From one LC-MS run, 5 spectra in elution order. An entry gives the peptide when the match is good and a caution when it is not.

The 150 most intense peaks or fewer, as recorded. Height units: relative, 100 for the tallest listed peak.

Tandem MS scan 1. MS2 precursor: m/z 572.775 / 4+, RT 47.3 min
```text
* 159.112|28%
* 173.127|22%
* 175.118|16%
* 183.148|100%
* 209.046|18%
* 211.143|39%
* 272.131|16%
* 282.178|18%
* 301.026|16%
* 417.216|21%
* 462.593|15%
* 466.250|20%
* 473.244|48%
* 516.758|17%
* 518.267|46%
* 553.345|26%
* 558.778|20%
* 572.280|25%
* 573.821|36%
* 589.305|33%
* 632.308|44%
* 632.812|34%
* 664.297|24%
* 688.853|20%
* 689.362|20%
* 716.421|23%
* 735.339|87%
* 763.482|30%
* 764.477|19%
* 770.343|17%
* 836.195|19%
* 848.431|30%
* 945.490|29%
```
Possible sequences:
1. FPNIKGPHQEDIC(+57.02)YATQNR | probable, 90%
Elemental formula: C99H150N30O31S
Annotated peaks:
- y1, 175.12
- y2-NH3, 272.13
- y3, 417.22
- y4, 518.27
- y5, 589.31
- b11²⁺, 632.31
- b11²⁺ 13C, 632.81
- b12²⁺, 688.85
- y6-NH3, 735.34

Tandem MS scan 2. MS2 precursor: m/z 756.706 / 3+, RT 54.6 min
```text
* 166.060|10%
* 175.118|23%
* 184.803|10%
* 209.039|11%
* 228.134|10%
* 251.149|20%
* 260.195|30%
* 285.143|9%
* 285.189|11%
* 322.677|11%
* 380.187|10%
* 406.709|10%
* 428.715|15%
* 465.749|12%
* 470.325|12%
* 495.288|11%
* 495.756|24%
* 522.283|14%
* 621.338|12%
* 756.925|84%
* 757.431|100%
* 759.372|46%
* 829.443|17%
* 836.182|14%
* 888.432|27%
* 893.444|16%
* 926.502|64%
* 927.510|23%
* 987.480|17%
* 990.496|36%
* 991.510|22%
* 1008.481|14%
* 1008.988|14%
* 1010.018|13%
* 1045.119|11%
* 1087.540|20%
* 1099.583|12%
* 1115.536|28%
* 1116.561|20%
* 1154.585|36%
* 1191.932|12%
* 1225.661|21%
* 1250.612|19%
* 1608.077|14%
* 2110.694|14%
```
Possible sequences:
1. ADAIRETMVQYPSGQVM(+15.99)TVR | probable, 90%
Elemental formula: C95H158N28O32S2
Annotated peaks:
- y1, 175.12
- y9²⁺, 495.76
- y5, 621.34
- y8-CH4SO, 829.44
- b8, 888.43
- y8, 893.44
- y9-CH4SO, 926.50
- y9-CH4SO 13C, 927.51
- b9, 987.48
- y9, 990.50
- b10, 1115.54

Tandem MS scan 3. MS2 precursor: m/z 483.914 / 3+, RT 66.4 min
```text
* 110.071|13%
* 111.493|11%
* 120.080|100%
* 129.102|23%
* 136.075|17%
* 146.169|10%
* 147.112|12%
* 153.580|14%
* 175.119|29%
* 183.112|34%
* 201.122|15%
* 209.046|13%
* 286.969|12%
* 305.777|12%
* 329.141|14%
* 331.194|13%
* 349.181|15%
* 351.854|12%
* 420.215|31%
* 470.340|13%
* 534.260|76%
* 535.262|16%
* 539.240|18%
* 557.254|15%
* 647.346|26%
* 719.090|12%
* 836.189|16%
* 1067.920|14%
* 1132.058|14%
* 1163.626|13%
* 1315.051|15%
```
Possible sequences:
1. EVDAAAVFINASSR | probable, 90%
Elemental formula: C62H100N18O22
Annotated peaks:
- imm. F, 120.08
- y1, 175.12
- a2, 201.12
- internal-DAAA, 329.14
- y3, 349.18
- y4, 420.22
- y5, 534.26
- y5 13C, 535.26
- b6-H2O, 539.24
- b6, 557.25
- y6, 647.35

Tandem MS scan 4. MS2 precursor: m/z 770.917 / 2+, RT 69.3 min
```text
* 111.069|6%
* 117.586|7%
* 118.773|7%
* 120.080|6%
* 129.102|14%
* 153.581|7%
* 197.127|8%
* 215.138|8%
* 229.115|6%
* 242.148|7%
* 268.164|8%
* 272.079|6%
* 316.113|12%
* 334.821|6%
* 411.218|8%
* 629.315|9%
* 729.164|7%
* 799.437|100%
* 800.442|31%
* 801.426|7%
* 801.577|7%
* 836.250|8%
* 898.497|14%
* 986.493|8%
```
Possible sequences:
1. ITAEDLVPATLNQR | uncertain, 60%
Annotated peaks:
- b2-H2O, 197.13
- b2, 215.14
- b3-H2O, 268.16
- internal-AED, 316.11
- y7, 799.44
- y7 13C, 800.44
- y8, 898.50

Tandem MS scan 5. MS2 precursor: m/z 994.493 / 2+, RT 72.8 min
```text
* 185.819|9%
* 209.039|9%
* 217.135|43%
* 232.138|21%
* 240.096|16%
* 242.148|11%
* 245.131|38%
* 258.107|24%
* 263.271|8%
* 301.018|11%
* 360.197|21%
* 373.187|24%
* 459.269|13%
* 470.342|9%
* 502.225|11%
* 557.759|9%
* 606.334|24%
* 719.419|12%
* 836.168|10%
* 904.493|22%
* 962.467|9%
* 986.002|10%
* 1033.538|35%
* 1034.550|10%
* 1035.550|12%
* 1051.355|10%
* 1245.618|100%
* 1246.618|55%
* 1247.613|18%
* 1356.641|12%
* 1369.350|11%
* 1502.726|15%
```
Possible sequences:
1. MLIGAEQPDEGQIFVQGR | secure, 99%
Elemental formula: C86H138N24O28S
Annotated peaks:
- a2, 217.14
- y2, 232.14
- internal-EQ-H2O, 240.10
- internal-QI, 242.15
- b2, 245.13
- internal-EQ, 258.11
- y3, 360.20
- y4, 459.27
- y5, 606.33
- y6, 719.42
- y8, 904.49
- y9, 1033.54
- y9 13C, 1034.55
- y9 13C2, 1035.55
- y11, 1245.62
- y11 13C, 1246.62
- y11 13C2, 1247.61
- y12-NH3, 1356.64
- y13, 1502.73

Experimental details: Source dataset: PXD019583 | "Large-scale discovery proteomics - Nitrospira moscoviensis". Sample source (organism): Nitrospira moscoviensis. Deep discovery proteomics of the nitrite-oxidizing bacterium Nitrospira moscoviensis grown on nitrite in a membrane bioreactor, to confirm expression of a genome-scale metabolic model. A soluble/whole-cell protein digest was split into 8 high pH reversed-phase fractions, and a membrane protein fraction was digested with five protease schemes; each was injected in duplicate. Recorded for this sample: run type: fraction series; strain: M-1; genome: NZ_CP011801.1; material: cells; medium: NOB mineral salts medium with nitrite; setting: membrane bioreactor, steady state; extract: soluble protein fraction, high pH reversed-phase fractionated; fraction: high pH fraction 5. Protease: trypsin. Instrument: Q Exactive.